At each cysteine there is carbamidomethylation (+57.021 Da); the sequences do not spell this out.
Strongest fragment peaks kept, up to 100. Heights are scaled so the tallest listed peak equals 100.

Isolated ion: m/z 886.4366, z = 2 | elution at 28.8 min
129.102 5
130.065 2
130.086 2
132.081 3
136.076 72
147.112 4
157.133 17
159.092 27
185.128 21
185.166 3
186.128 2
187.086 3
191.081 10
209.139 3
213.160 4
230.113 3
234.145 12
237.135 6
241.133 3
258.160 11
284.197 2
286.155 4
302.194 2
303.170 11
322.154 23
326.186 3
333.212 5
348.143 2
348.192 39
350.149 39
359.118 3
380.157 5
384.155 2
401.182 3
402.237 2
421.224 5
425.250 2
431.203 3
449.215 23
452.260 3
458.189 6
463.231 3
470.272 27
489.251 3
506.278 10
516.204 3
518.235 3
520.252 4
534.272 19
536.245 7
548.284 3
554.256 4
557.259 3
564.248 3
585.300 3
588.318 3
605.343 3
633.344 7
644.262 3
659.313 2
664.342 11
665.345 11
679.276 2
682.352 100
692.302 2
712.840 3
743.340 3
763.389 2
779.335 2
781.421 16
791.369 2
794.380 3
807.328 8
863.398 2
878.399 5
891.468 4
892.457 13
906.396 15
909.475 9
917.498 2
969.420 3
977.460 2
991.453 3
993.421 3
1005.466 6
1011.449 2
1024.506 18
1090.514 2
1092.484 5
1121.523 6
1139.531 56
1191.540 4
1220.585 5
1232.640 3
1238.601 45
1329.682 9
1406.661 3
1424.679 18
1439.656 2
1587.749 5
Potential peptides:
- ALYWVDDQVPDHVSK: near certain, 99%
Mods: none; Elemental formula: C81H118N20O25; Monoisotopic mass: 1770.8577 Da; Precursor error: +0.5 ppm; Matched intensity: 79%; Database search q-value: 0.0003
Ion assignments: 682.352 (y6); 136.076 (imm(Y)); 1139.531 (y10); 1238.601 (y11); 350.149 (int. YW); 348.192 (b3); 470.272 (y4); 159.092 (imm(W)); 449.215 (int. YWV); 322.154 (int. YW-28); 185.128 (b2); 534.272 (b4); 1424.679 (y12); 1024.506 (y9); 157.133 (a2); 781.421 (y7); 892.457 (y8-17); 234.145 (y2); 258.160 (int. WV-28); 664.342 (y6-18); 506.278 (a4); 909.475 (y8); 633.344 (b5); 536.245 (int. PDHVS); 237.135 (int. HV); 1121.523 (y10-18); 458.189 (int. VDDQ); 333.212 (y3); 129.102 (y1-18); 1220.585 (y11-18); 1587.749 (y13); 286.155 (int. WV); 147.112 (y1); 891.468 (y8-18); 712.840 (y12^2); 359.118 (int. DDQ); 585.300 (y5); 401.182 (int. WVD); 564.248 (int. YWVD); 794.380 (y13^2); 463.231 (int. LYW); 452.260 (y4-18); 991.453 (b8); 1406.661 (y12-18); 605.343 (a5); 209.139 (int. HV-28); 863.398 (b7); 1090.514 (b9); 130.086 (y1-17); 1439.656 (b12)

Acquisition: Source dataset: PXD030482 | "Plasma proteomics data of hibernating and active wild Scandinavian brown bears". This sample is of Ursus arctos arctos origin. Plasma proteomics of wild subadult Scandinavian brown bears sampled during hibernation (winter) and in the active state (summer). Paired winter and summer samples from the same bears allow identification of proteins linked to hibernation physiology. Sample details: material: blood plasma (EDTA); extract: 50K MWCO filter permeate. The peptides result from digestion with trypsin. Instrument: Q Exactive HF, HCD.